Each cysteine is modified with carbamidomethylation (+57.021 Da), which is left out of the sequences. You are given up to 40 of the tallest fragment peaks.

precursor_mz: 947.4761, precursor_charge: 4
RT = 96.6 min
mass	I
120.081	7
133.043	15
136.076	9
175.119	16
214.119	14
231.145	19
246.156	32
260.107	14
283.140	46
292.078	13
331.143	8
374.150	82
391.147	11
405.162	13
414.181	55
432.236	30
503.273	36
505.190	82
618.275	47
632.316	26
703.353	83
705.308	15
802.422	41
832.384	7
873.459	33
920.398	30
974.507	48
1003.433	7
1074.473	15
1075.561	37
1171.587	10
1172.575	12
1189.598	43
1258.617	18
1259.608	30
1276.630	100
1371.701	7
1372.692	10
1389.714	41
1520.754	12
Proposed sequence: NYQPPTVVPGGDLAKVQRAVCM[+15.9949]LSNTTAVAEAWAR (90%)
Elemental formula: C164H264N48O51S2; Precursor mass error: -6.0 ppm; Explained intensity: 59%; Bonds covered: 13 of 34; Precursor neutral mass: 3785.875 Da; Order not fixed by the main ion series: N1-M22
Annotation: 133.043 [immonium C(cam)], 136.076 [immonium Y], 175.119 [y1], 246.156 [y2], 260.107 [b2-H2O], 331.143 [internal AVC], 432.236 [y3], 503.273 [y4], 632.316 [y5], 703.353 [y6], 802.422 [y7], 873.459 [y8], 974.507 [y9], 1075.561 [y10], 1171.587 [y11-H2O], 1172.575 [y11-NH3], 1189.598 [y11], 1258.617 [y12-H2O], 1259.608 [y12-NH3], 1276.630 [y12], 1371.701 [y13-H2O], 1372.692 [y13-NH3], 1389.714 [y13]

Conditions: Taxon: Homo sapiens. Conditions of this sample: material: saliva; clinical group: healthy; fraction: 1. Fragmentation type: HCD.